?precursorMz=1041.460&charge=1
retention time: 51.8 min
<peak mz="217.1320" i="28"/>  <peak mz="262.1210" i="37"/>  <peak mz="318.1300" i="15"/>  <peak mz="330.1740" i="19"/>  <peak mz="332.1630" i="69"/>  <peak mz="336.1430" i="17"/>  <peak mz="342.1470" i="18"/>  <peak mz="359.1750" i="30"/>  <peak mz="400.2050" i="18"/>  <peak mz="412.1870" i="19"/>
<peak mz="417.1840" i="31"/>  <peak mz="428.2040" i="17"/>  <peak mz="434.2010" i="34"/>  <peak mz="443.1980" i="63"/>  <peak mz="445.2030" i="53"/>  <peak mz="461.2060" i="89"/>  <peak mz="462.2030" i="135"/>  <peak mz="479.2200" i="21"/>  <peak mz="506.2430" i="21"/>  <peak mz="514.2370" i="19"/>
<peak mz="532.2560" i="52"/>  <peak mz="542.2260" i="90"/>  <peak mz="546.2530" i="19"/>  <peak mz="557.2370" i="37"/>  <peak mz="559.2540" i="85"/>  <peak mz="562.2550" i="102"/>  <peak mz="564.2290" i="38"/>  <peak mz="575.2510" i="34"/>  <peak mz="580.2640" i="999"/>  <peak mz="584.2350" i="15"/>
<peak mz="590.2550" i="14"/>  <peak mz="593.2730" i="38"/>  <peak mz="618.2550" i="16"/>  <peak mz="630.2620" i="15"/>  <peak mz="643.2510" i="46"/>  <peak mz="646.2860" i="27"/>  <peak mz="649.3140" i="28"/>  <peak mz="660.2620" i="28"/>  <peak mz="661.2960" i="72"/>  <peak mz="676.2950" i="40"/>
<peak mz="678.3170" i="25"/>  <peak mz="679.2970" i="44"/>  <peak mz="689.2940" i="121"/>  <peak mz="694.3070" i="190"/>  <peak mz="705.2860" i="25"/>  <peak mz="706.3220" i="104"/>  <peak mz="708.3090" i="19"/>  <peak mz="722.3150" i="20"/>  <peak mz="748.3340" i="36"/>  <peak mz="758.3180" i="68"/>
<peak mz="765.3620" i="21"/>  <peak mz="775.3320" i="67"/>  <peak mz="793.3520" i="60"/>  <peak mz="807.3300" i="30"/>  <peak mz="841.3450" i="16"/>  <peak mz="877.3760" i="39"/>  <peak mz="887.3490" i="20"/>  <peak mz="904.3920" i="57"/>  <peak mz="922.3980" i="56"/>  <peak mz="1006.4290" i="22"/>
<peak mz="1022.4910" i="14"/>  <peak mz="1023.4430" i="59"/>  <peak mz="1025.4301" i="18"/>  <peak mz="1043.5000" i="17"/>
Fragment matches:
| m/z | ion |
|---|---|
| 336.1430 | y3 +SET |
| 580.2640 | y5 +PF |
| 694.3070 | y6 +N |
| 462.2030 | b4 |
| 559.2540 | b5 +P |
| 706.3220 | b6 +F |
| 793.3520 | b7 +S |
| 922.3980 | b8 +E |
| 318.1300 | y3-H2O |
| 562.2550 | y5-H2O |
| 676.2950 | y6-H2O |
| 542.2260 | b5-NH3 |
| 689.2940 | b6-NH3 |
| 904.3920 | b8-H2O |
| 434.2010 | a4 |
| 765.3620 | a7 |
| 1023.4430 | precursor-H2O |
| 262.1210 | internal-FN |
| 332.1630 | internal-PFS |
| 359.1750 | internal-FNP |
| 461.2060 | internal-PFSE |
| 506.2430 | internal-FNPF |
Likeliest peptide: AEFNPFSET - 0.99
Monoisotopic mass: 1040.4451 Da
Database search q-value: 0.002
Source protein: Secretory carrier-associated membrane protein 2 (SCAMP2, O15127)
Position in protein: 35-43
Taxon: Homo sapiens
Precursor neutral mass: 1040.453 Da

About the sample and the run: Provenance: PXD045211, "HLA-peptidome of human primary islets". Biological source: Homo sapiens. Experimental condition: material: pancreatic islets; clinical group: non-diabetic donor; treatment: none (untreated); extract: HLA class I-bound peptides (W6/32 immunoprecipitation). Digestion enzyme: none used. Spectra from timsTOF SCP.